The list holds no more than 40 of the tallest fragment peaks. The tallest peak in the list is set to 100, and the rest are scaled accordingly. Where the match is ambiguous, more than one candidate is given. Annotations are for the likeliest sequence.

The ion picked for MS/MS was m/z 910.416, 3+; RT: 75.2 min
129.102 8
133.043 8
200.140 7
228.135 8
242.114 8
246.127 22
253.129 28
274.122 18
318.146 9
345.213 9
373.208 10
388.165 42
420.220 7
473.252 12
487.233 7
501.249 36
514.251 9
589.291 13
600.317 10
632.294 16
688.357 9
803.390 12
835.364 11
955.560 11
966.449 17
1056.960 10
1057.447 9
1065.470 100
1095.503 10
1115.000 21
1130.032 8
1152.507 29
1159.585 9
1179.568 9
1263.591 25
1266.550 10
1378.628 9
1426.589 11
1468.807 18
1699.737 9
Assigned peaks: 420.220: y4; 835.364: y7; 1152.507: y10; 1266.550: y11; 1426.589: y12; 1065.470: y18++; 1115.000: y19++; 274.122: b2; 388.165: b3; 501.249: b4; 600.317: b5; 133.043: a1; 246.127: a2; 473.252: a4; 200.140: int LN-CO; 228.135: int LN; 318.146: int PGY
Candidate: C[Carbamidomethyl]LNIVPGYIC[Carbamidomethyl]LC[Carbamidomethyl]NPGYHYDASSR
Certainty: 90%
Other candidates: none
Chemical formula: C118H177N33O36S3
Share of listed intensity explained: 57%
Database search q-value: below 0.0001
From protein: Latent-transforming growth factor beta-binding protein 2 (Ltbp2, E9QNQ3)
Location: 1490-1512
Taxon: Mus musculus
Residues whose order the peaks leave open: C1-L2, P6-L11, P14-Y16, H17-D19, A20-R23
Apparently also in the isolation window: YKPAPLATLPSTLDPAEYDVSPETR, 3+, precursor 911.14. Ions: 589.291: y5; 803.390: y7; 955.560: b9; 966.449: y8; 1263.591: y11; 1468.807: b14

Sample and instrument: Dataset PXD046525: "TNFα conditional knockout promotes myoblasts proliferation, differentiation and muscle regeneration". Sample from Mus musculus. Sample details: material: primary myoblasts; genotype: floxed control (Tnf flox); time: 2 days differentiation; extract: cytoplasmic protein fraction. Protease for the digest: trypsin. Fragment spectra were generated by HCD and measured on Orbitrap Exploris 480.